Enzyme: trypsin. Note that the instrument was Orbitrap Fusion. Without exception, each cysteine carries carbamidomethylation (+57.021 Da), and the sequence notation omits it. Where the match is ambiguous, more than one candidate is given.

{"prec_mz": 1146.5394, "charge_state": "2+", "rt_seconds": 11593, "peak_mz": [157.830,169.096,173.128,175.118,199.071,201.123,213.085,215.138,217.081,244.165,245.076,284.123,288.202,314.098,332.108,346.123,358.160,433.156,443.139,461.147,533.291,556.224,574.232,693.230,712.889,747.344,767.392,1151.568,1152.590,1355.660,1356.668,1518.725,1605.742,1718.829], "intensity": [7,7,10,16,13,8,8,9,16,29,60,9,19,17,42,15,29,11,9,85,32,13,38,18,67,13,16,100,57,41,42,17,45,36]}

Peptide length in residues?
20 residues in total.

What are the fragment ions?
- y2 +PK, 244.165
- y5 +STT, 533.291
- y7 +SF, 767.392
- y10 +PTW, 1151.568
- y12 +GF, 1355.660
- y13 +Y, 1518.725
- y14 +S, 1605.742
- y15 +L, 1718.829
- b2 +DT, 217.081
- b3 +D, 332.108
- b4 +E, 461.147
- b5 +I, 574.232
- b2-H2O, 199.071
- b3-H2O, 314.098
- b4-H2O, 443.139
- b5-H2O, 556.224
- a4, 433.156
- int LS-CO, 173.128
- int LS, 201.123
- int DE, 245.076
- int TDE, 346.123
- int DEI, 358.160
- y12 M+1, 1356.668

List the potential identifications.
#1 DTDEILSYGFPTWSFSTTPK	confident